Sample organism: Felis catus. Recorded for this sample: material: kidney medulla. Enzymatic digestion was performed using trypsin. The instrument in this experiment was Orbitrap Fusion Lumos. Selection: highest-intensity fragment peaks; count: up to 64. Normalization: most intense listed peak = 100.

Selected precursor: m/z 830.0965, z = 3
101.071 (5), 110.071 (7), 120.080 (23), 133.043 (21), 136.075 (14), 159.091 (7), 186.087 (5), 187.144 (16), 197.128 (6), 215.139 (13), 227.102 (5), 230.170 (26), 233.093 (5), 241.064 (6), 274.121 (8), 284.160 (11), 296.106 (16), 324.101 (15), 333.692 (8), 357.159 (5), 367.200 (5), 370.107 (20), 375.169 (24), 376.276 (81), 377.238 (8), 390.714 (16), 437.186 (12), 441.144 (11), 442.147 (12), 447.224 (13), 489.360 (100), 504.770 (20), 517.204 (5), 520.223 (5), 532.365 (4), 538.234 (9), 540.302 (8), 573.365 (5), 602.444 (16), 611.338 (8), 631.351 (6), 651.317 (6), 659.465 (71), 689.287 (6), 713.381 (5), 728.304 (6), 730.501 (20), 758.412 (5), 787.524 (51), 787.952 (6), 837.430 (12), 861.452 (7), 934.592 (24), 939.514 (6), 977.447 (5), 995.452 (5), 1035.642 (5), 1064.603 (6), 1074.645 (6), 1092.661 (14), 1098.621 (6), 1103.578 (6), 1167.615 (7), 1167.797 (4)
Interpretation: TLC(+57.02)YITGWGDTQGTFGAGLLK(+229.16)
Confidence in the match: confident, 99%
Next best: -
Chemical formula: C110[13C]4H175N26[15N]O33S
Cleavages seen: 13 of 20
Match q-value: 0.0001
From protein: Plasminogen (PLG, A0ABI7ZLQ3)
Species: Felis catus
Observed mass: 2487.268 Da
Peak labels: y(2) = 489.360 | y(1) = 376.276 | y(4) = 659.465 | y(6) = 787.524 | intact tag = 230.170 | b(3) = 375.169 | y(7) = 934.592 | imm F = 120.080 | imm C(cam) = 133.043 | y(5) = 730.501 | y(3) = 602.444 | a(2) = 187.144 | int C(+57.02)Y-CO = 296.106 | int C(+57.02)Y = 324.101 | y(9) = 1092.661 | imm Y = 136.075 | b(2) = 215.139 | int LC(+57.02)Y = 437.186 | b(4) = 538.234 | int LC(+57.02) = 274.121 | imm W = 159.091 | b(5) = 651.317 | y(9)-H2O = 1074.645 | b(2)-H2O = 197.128 | b(4)-H2O = 520.223 | b(8)-H2O = 977.447 | int QG = 186.087 | y(8) = 1035.642 | imm Q = 101.071 | b(3)-H2O = 357.159